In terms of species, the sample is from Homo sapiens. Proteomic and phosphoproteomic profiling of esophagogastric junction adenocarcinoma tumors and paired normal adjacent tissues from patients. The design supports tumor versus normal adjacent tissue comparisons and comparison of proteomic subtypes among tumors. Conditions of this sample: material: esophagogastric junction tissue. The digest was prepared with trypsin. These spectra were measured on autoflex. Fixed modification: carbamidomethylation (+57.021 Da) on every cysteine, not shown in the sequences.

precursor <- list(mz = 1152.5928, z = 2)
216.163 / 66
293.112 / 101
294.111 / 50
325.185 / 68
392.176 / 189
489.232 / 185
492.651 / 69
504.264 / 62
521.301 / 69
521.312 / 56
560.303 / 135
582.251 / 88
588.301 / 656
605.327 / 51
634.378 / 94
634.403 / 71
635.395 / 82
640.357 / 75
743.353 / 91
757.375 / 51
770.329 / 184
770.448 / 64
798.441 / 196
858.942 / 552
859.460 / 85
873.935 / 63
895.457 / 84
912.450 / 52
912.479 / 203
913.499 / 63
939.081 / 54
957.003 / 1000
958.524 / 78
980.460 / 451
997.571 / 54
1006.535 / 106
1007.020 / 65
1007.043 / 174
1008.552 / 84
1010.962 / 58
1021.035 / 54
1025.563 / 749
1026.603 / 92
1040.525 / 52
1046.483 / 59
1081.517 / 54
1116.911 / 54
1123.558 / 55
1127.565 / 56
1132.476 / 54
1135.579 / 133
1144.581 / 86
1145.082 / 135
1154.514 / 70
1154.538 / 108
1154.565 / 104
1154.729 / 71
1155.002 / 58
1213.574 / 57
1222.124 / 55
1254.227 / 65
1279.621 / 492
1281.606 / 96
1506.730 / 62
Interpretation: YEVPVPLNIPTTPISTYEDR, 99%
Modifications: none
Mass error: +1.1 ppm
Bonds covered: 11 of 19
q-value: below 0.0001
Source protein: Sucrase-isomaltase, intestinal (SI, P14410)
Residues: 1042-1061
Taxon: Homo sapiens
Observed mass: 2303.171 Da
Order taken from the database: Y1-E2, P6-L7, P10-T11, P13-I14, S15-T16, Y17-R20
Annotation:
m/z 582.25: y4
m/z 770.33: y6 +ST
m/z 980.46: y8 +PI
m/z 1081.52: y9 +T
m/z 1279.62: y11 +PT
m/z 1506.73: y13 +NI
m/z 858.94: y15 2+ +PL
m/z 957.00: y17 2+ +PV
m/z 1006.54: y18 2+ +V
m/z 293.11: b2 +YE
m/z 392.18: b3 +V
m/z 489.23: b4 +P
m/z 588.30: b5 +V
m/z 798.44: b7 +PL
m/z 912.48: b8 +N
m/z 1025.56: b9 +I
m/z 895.46: b8-NH3
m/z 560.30: a5
m/z 770.45: a7
m/z 997.57: a9
m/z 325.19: int. PLN
m/z 1007.04: y18 2+ isotope